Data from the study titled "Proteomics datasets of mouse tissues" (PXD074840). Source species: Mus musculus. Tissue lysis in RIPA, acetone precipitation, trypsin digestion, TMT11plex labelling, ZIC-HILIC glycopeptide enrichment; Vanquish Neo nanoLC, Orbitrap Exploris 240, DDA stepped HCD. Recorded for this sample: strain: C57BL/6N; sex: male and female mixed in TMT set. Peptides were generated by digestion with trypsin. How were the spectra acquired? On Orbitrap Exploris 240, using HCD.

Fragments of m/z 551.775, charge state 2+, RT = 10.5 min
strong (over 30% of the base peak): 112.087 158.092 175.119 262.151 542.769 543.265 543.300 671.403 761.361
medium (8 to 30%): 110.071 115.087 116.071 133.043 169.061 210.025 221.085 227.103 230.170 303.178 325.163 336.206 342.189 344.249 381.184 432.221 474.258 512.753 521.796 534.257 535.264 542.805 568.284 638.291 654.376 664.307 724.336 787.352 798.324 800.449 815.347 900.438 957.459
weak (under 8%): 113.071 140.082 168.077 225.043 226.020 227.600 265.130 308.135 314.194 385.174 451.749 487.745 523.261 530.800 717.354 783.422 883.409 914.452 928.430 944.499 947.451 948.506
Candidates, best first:
- QGRPESC[+57.0215]LR (99%)
Modified residues: carbamidomethylation on C7
Chemical formula: C43H75N17O15S
Monoisotopic mass: 1101.5349 Da
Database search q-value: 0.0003
Precursor neutral mass: 1101.535 Da
Fragment ions:
175.119 y1+
535.264 y4+
664.307 y5+
761.361 y6+
381.184 y6++
487.745 y8++
342.189 b3+
568.284 b5+
815.347 b7+
928.430 b8+
900.438 y7-NH3+
957.459 y8-NH3+
168.077 b2-H2O+
169.061 b2-NH3+
325.163 b3-NH3+
638.291 b6-NH3+
798.324 b7-NH3+
158.092 a2+
314.194 a3+
787.352 a7+
542.769 precursor-H2O++
543.265 precursor-NH3++
227.103 int. PE
112.087 imm. R-NH3
133.043 imm. C(cam)